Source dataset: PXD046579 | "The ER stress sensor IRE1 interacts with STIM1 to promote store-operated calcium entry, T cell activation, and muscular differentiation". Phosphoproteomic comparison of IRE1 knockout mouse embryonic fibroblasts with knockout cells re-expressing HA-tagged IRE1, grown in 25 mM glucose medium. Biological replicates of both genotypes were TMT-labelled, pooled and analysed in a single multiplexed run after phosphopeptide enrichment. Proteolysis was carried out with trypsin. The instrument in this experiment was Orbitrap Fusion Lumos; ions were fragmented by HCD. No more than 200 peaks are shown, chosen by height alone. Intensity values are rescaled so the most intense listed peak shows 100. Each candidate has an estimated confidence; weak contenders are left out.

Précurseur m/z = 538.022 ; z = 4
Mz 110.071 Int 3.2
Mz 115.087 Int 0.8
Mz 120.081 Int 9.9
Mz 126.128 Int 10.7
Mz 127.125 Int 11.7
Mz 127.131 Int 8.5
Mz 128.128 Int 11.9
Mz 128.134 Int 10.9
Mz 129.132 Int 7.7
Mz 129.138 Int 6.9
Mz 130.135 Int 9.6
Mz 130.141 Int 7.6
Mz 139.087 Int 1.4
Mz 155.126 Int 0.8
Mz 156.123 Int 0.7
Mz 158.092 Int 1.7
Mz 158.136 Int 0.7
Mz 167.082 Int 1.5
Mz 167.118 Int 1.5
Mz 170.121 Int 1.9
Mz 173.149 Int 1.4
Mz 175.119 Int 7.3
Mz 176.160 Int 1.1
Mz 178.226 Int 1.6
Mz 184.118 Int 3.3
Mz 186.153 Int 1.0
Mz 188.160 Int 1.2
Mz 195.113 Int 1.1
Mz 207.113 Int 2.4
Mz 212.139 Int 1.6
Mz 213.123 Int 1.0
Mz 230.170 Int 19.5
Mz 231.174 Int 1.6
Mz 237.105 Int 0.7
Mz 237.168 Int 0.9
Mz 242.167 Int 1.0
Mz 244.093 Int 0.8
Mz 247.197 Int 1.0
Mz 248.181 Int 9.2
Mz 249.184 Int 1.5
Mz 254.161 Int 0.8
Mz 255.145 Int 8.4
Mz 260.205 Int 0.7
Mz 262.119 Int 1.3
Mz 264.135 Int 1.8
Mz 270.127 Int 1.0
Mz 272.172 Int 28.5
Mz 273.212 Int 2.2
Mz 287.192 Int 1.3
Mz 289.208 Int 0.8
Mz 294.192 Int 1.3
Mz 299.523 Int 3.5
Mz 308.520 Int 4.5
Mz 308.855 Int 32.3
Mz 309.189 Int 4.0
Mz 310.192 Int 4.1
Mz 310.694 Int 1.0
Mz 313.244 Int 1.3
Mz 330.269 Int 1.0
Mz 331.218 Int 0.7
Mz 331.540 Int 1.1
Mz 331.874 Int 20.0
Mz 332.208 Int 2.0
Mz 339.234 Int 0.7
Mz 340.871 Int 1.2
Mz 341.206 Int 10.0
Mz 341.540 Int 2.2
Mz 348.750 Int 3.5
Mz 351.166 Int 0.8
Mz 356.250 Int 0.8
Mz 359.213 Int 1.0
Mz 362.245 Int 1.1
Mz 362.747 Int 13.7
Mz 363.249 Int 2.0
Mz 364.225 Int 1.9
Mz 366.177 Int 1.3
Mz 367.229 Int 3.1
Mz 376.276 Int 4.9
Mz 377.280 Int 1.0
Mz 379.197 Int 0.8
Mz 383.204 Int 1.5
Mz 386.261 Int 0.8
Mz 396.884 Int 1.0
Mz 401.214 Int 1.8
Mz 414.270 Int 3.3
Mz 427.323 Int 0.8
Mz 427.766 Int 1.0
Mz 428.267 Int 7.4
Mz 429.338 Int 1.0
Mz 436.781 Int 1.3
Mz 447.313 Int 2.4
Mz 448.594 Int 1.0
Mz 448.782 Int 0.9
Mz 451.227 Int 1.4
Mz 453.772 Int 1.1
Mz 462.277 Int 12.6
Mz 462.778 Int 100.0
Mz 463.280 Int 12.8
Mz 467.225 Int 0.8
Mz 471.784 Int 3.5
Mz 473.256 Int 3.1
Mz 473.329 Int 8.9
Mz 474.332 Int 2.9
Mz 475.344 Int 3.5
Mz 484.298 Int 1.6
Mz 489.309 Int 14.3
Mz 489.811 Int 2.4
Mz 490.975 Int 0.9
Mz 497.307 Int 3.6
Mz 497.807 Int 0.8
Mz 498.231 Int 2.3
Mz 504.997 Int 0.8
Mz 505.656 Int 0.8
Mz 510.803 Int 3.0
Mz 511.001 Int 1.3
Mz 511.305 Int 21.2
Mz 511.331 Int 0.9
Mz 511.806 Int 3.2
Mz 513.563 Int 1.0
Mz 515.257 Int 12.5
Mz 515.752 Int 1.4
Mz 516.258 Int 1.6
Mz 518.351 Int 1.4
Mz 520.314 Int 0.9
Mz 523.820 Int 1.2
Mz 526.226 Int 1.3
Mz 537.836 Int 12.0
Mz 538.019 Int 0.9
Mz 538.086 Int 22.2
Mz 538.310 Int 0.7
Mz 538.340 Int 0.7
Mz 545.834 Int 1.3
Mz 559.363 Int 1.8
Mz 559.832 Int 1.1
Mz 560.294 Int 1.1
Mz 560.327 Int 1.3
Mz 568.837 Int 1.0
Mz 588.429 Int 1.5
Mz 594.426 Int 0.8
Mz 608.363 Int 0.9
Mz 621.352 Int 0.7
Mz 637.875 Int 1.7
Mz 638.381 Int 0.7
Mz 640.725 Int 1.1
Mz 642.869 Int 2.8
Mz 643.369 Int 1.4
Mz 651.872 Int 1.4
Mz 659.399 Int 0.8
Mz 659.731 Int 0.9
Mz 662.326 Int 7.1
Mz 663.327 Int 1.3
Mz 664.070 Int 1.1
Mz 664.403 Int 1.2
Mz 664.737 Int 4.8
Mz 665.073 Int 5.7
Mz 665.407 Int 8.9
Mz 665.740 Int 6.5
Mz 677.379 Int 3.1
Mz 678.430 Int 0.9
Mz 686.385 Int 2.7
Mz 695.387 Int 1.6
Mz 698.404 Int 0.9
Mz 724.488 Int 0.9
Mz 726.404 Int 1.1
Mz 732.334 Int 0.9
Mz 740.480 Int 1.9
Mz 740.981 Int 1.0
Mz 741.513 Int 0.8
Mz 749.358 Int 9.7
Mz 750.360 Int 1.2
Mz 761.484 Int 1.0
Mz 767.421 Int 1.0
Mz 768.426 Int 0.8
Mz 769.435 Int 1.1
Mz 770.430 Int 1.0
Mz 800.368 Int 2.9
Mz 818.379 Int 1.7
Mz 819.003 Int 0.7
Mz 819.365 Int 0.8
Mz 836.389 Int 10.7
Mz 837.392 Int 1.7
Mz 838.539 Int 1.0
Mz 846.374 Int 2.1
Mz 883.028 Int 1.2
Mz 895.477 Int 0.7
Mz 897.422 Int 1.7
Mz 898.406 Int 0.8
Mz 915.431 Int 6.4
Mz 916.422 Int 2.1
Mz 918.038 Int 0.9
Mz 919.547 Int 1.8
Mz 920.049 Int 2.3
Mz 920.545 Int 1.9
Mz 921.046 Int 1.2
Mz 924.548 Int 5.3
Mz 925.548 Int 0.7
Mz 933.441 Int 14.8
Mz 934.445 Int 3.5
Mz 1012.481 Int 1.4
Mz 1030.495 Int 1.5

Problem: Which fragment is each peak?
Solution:
  462.78 b4-H3PO4(2+)
  272.17 y2
  511.31 b5-H3PO4(2+)
  230.17 tag ion
  933.44 y8
  489.31 int(K(tmt)M)
  362.75 b2(2+)
  463.28 b4-H3PO4(2+)+i
  515.26 y4
  128.13 reporter ion
  127.13 reporter ion
  128.13 reporter ion
  836.39 y7
  126.13 reporter ion
  120.08 imm(F)
  749.36 y6
  130.14 reporter ion
  127.13 reporter ion
  255.15 y2-NH3
  129.13 reporter ion
  130.14 reporter ion
  428.27 b3(2+)
  175.12 y1
  662.33 y5
  129.14 reporter ion
  915.43 y8-H2O
  924.55 b4-H3PO4
  934.45 y8+i
  184.12 b1(2+)
  110.07 imm(H)
  511.81 b5-H3PO4(2+)+i
  367.23 b1
  498.23 y4-NH3
  916.42 y8-NH3
  363.25 b2(2+)+i
  401.21 y3
  837.39 y7+i
  818.38 y7-H2O
  158.09 y1-NH3
  516.26 y9(2+)+i
  695.39 b9-H3PO4(2+)
  231.17 tag ion+i
  383.20 y3-H2O
  1030.50 y9
  167.12 int(PP-CO)
  515.75 y9(2+)
  651.87 b8-H3PO4(2+)
  1012.48 y9-H2O
  262.12 int(FN)
  366.18 y6-H2O(2+)
  663.33 y5+i
  750.36 y6+i
  559.83 b6-H3PO4(2+)
  560.29 b5(2+)
  195.11 int(PP)
  242.17 b2(3+)
  724.49 b2
  608.36 b7-H3PO4(2+)
  732.33 y6-NH3
  538.02 parent(4+)
  244.09 int(NE)
  819.37 y7-NH3
  467.23 y8(2+)
  254.16 y2-H2O
  379.20 int(PPPS)
  339.23 a1
  925.55 b4-H3PO4+i

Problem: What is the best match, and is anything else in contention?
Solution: (tmt)-HK(tmt)MS(ph)PPPSSFNEPR
Estimated probability: 99%
Other contenders: none

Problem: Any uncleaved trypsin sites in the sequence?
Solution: Yes, 1: after K2.

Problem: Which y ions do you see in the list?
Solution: y1, y2, y3, y4, y5, y6, y7, y8 and y9.

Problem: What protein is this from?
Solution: Ribonucleoprotein PTB-binding 1 (Raver1, Q9CW46), residues 623 to 636; it is shared, with other genes numbering 1.

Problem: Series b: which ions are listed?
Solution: b1, b2, b3 and b5.